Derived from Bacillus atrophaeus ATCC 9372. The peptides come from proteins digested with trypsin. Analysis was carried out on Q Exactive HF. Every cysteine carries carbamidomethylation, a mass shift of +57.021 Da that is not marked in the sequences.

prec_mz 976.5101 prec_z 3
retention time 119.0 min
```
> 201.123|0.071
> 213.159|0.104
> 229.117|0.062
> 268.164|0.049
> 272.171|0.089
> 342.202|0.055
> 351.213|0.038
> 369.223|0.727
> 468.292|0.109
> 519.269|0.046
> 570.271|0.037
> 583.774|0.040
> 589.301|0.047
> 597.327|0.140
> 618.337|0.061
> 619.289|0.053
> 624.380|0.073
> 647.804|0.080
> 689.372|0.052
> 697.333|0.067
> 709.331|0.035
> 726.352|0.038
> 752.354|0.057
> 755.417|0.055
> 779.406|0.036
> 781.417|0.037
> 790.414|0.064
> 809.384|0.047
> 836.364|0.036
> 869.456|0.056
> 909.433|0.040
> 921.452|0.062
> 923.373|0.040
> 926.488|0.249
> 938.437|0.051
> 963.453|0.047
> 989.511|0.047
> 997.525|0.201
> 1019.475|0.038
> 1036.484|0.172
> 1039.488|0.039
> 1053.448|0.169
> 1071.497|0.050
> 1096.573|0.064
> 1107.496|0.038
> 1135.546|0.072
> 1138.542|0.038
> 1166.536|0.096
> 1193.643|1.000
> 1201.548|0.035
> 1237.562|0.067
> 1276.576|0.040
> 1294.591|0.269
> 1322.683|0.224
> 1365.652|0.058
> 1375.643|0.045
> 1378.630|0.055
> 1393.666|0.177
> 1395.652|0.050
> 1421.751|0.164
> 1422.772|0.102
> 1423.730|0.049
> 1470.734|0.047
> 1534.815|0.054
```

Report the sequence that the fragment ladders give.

The precursor ion (m/z 976.5101, charge 3+) has a neutral mass of 2926.508 Da.

The y ladder begins at 19.018 (water plus a proton) and is read from the C-terminus:
y2 272.171: +253.153 = a gap that may be P + R (this step gives no order)
y3 369.223: +97.052 = P
y4 468.292: +99.069 = V
y? 624.380: +156.088 = a gap that may be R, or G + V (this step gives no order)
y? 755.417: +131.037 = M
y? 869.456: +114.039 = N
y? 926.488: +57.032 = G
y? 997.525: +71.037 = A
y? 1193.643: +196.118 = a gap that may be P + V (this step gives no order)
y? 1322.683: +129.040 = E
y? 1421.751: +99.068 = V
y? 1534.815: +113.064 = L/I
Gap between the last y ion and the whole peptide (MH+): 1392.70 = a gap (residues unknown)

b series, N-terminal end first, starting from the mass of a proton (1.007):
b? 589.301: +588.294 = a gap (residues unknown)
b? 752.354: +163.053 = Y
b? 809.384: +57.030 = G
b? 938.437: +129.053 = E
b? 1053.448: +115.011 = D
b? 1166.536: +113.088 = L/I
b? 1237.562: +71.026 = A
b? 1294.591: +57.029 = G
b? 1393.666: +99.075 = V

From these steps alone: (588.294 Da)YGEDLAGVLVE(196.118 Da)AGNM(156.088 Da)VP(253.153 Da). Read L as L or I.

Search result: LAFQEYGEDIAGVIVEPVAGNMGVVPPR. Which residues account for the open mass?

- LAFQE: calculated 588.291, observed 588.294
- PV: calculated 196.121, observed 196.118
- GV: calculated 156.090, observed 156.088
- PR: calculated 253.154, observed 253.153
Peptide mass: 2926.490 Da (calculated).

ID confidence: 0.90
Peak annotations: 1193.643 -> y12; 369.223 -> y3; 1294.591 -> b12; 926.488 -> y9; 1322.683 -> y13; 997.525 -> y10; 1393.666 -> b13; 1053.448 -> b9; 1421.751 -> y14; 597.327 -> y12++; 468.292 -> y4; 1166.536 -> b10; 272.171 -> y2; 624.380 -> y6; 201.123 -> int(DI-CO); 1237.562 -> b11; 1096.573 -> y11; 229.117 -> int(DI); 752.354 -> b6; 869.456 -> y8; 755.417 -> y7; 1534.815 -> y15; 938.437 -> b8; 268.164 -> int(PVA); 589.301 -> b5; 809.384 -> b7; 1375.643 -> b13-H2O; 1276.576 -> b12-H2O; 351.213 -> y3-H2O; 1138.542 -> a10; 570.271 -> int(PVAGNM)
Apparently also in the isolation window: LVEVQQTSAMLTTFNEVDMTAVMNVR (3+, m/z 976.49): 213.159 -> b2; 342.202 -> b3; 519.269 -> y4; 618.337 -> y5; 689.372 -> y6; 1036.484 -> y9